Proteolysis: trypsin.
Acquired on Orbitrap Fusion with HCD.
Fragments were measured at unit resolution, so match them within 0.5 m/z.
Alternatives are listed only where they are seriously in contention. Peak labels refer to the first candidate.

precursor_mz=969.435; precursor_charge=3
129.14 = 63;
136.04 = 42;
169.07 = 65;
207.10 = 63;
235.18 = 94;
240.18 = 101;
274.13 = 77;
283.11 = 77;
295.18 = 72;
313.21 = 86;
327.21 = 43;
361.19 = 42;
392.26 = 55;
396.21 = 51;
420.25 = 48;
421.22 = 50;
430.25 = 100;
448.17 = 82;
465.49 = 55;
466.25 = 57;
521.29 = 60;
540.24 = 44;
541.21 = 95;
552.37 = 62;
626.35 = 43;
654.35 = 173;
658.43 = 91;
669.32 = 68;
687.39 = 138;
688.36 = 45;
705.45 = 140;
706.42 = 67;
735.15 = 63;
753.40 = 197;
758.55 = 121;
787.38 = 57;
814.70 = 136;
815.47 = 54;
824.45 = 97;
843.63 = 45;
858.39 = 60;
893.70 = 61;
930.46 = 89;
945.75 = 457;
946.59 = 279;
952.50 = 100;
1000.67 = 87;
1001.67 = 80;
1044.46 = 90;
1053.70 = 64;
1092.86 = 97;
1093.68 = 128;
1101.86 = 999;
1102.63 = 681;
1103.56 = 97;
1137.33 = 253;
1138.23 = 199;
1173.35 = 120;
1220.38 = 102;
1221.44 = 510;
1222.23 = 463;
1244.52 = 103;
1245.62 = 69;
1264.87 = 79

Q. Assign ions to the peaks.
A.
mz,ion
129.14,y1-H2O
136.04,Y immonium
207.10,a2
235.18,b2
274.13,b3-H2O
361.19,b4-H2O
392.26,y3
448.17,b5-H2O
465.49,y8²⁺
466.25,b5
521.29,y4
658.43,y5
687.39,b8-H2O
688.36,b8-H2O iso1
705.45,b8
706.42,b8 iso1
758.55,y21³⁺
787.38,y6
814.70,y23³⁺
843.63,y24³⁺
858.39,y7
945.75,y17²⁺
1044.46,y9
1101.86,y20²⁺
1137.33,y21²⁺
1173.35,y10
1221.44,y23²⁺
1244.52,y11
1245.62,y11 iso1
1264.87,y24²⁺

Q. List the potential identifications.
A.
1) FSGSSPAAPSQPQGLSYAEDAAEHENMK 99%